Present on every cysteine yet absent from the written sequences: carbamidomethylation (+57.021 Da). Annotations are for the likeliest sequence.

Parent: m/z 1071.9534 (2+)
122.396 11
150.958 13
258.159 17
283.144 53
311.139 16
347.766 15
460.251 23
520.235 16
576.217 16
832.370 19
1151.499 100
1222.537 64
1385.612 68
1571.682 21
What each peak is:
460.251 y4
832.370 y7
1151.499 y10
1222.537 y11
1385.612 y12
1571.682 y14
311.139 b2
283.144 a2
Best candidate: FYFNGEYAGFDENEPTSR (0.90)
Chemical formula: C97H127N23O33
Error: -2.1 ppm
Backbone bonds with an ion: 7 of 17

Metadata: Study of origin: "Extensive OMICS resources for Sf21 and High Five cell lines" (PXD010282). The study's record names Spodoptera frugiperda and Trichoplusia ni. Conditions of this sample: strain: High Five; material: cells; extract: tryptic peptides, high pH reversed-phase prefractionated; method: MaxQuant Andromeda peak list, HCD FTMS. Digested with trypsin. These are deconvoluted peaks, so an ion of higher charge, the precursor included, can appear at its 1+ m/z.